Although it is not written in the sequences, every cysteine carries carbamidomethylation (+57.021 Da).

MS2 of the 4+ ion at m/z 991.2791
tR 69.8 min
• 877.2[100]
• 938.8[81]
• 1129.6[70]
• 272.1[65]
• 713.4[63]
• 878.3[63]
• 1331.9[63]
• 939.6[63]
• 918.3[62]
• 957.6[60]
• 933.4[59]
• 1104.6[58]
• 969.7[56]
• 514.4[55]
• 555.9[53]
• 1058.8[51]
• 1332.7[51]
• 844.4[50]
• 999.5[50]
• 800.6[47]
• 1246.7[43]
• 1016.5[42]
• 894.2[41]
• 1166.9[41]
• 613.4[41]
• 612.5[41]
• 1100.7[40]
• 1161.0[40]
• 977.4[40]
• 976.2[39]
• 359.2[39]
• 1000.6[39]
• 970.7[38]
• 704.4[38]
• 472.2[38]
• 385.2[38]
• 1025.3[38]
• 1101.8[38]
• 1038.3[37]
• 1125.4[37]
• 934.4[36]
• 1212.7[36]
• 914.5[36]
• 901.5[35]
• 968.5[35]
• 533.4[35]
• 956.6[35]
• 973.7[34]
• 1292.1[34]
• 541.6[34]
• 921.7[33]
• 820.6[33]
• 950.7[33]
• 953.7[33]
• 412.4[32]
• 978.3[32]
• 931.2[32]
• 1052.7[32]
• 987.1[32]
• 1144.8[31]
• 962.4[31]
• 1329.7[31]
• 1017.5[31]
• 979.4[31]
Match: (carb)-AGPHKEIYPYVIQELRPTLNELGISTPEELGLDKV
Probability: 35%
Could also be: nothing close
Precursor neutral mass: 3961.087 Da
Peak labels:
ion	m/z
y9	999.5
y10	1100.7
y17 2+	914.5
b16 2+	969.7
b19 2+	1125.4
b21 2+	1246.7
b23 2+	1331.9
p-H2O 4+	987.1
y9 M+1	1000.6

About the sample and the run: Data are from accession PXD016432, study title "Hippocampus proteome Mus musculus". Sample organism: Mus musculus. Peptides were produced with trypsin as the protease. Measured on Orbitrap Fusion ETD (HCD). Low-resolution MS/MS; allow 0.5 m/z on fragment masses.